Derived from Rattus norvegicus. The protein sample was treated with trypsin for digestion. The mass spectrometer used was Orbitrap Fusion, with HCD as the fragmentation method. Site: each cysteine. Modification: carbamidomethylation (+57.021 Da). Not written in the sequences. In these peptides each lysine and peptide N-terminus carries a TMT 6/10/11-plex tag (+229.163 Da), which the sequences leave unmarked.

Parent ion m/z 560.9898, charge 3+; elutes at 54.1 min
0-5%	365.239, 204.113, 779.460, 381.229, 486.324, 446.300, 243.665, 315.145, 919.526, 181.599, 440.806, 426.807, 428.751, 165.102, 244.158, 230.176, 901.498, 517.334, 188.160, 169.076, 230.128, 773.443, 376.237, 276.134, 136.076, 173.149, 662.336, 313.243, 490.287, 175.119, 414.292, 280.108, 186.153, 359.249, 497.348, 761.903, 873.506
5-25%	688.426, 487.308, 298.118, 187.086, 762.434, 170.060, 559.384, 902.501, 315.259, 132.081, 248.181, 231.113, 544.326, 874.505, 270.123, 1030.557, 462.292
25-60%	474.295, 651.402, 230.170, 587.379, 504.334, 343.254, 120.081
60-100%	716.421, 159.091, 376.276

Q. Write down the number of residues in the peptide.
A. Residues: 9.

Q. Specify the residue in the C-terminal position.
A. Lysine [K].

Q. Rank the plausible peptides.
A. LMLEWQFQK
Estimated confidence: firm, 99%
Close rivals: none

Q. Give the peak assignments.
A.
120.081  imm F
159.091  imm W
230.170  whole tag
244.158  y2-NH3++
276.134  int. QF
315.145  int. WQ
315.259  a1+
343.254  b1+
359.249  y1-NH3+
376.276  y1+
446.300  a2+
474.295  b2+
486.324  y2-H2O+
487.308  y2-NH3+
504.334  y2+
559.384  a3+
587.379  b3+
651.402  y3+
688.426  a4+
716.421  b4+
762.434  y4-NH3+
779.460  y4+
874.505  a5+
902.501  b5+
1030.557  b6+

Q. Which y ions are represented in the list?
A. y1, y2, y3 and y4.

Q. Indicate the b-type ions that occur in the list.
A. b1, b2, b3, b4, b5 and b6.

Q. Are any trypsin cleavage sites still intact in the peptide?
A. It has none.

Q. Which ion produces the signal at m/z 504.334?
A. For m/z 504.334, the assignment is y2+: the last 2 residues (QK), charge 1+.